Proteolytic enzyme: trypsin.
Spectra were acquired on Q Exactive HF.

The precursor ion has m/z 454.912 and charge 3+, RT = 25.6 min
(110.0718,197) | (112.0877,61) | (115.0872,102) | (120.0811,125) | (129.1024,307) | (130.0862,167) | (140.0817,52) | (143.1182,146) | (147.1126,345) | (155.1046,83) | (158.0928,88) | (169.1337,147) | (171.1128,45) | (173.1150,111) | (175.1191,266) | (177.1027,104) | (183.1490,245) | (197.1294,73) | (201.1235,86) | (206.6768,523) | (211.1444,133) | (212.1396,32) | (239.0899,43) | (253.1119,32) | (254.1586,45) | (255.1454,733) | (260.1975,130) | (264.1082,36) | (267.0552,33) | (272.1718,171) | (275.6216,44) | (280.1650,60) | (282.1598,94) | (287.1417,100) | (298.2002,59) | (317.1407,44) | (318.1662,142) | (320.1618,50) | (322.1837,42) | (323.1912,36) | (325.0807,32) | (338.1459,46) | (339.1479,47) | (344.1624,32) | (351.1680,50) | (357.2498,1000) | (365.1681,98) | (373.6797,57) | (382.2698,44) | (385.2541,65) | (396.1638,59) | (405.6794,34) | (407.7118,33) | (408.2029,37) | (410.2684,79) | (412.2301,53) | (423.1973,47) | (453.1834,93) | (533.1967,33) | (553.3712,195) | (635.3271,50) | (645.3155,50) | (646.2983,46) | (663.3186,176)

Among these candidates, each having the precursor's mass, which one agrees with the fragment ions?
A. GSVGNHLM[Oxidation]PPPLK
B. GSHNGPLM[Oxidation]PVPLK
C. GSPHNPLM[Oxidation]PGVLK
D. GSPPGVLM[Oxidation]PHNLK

Answer: B (GSHNGPLM[Oxidation]PVPLK). Looking at matched b and y ions, we get 3 for A, 9 for B, 2 for C and 2 for D.

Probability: 0.99
Ions assigned: {"imm H": 110.0718, "y1-H2O+": 129.1024, "y1-NH3+": 130.0862, "y1+": 147.1126, "y2+": 260.1975, "b3-H2O+": 264.1082, "b6++": 275.6216, "int(M[Oxidation]PV)": 344.1624, "y3+": 357.2498, "b4+": 396.1638, "b8++": 405.6794, "b5+": 453.1834, "y5+": 553.3712, "a7+": 635.3271, "b7-H2O+": 645.3155, "b7-NH3+": 646.2983, "b7+": 663.3186}